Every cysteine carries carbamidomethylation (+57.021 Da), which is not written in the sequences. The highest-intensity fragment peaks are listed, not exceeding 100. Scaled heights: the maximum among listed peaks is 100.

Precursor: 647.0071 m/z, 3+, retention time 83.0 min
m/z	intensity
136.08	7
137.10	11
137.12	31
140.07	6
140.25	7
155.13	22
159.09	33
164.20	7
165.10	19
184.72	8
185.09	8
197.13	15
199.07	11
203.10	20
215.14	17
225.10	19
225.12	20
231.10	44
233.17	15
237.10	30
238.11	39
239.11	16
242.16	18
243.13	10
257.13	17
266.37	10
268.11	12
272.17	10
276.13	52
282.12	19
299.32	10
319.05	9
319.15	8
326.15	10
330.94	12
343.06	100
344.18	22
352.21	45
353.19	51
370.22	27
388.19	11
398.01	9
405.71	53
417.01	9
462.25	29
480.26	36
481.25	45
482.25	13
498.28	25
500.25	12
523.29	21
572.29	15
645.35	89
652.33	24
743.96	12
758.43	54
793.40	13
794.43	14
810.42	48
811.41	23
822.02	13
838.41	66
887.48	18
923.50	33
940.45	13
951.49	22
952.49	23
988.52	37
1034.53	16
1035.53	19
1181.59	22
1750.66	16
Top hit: LQDR[+10.0083]EWLTELFQQSK[+8.0142] (prob. 0.99)
Intensity explained: 61%
Source protein: Eukaryotic translation initiation factor 4 gamma 2 (EIF4G2, P78344)
Precursor neutral mass: 1937.999 Da
Order not shown by the fragments: L1-R4
Assigned peaks:
y1+: 155.13
y2+: 242.16
y3+: 370.22
y4+: 498.28
y5+: 645.35
y6+: 758.43
y7+: 887.48
y8+: 988.52
b4+: 523.29
b5+: 652.33
b6+: 838.41
b7+: 951.49
b9+: 1181.59
y1-H2O+: 137.12
y3-H2O+: 352.21
y3-NH3+: 353.19
y4-H2O+: 480.26
y4-NH3+: 481.25
b2-NH3+: 225.12
b8-H2O+: 1034.53
a6+: 810.42
a7+: 923.50
int LT-H2O: 197.13
int TE-CO: 203.10
int LT: 215.14
int TE: 231.10
int EL: 243.13
int QQ: 257.13
int FQ: 276.13
int LTE: 344.18
imm(W): 159.09
b7+ M+1: 952.49
b8-H2O+ M+1: 1035.53

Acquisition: Source organism: Homo sapiens. Recorded for this sample: strain: HEK293; material: cells; extract: streptavidin pulldown; silac mix: light naive cells vs heavy SBP-tagged eIF4A1-expressing cells. For digestion, trypsin was used. The spectra were recorded on Q Exactive.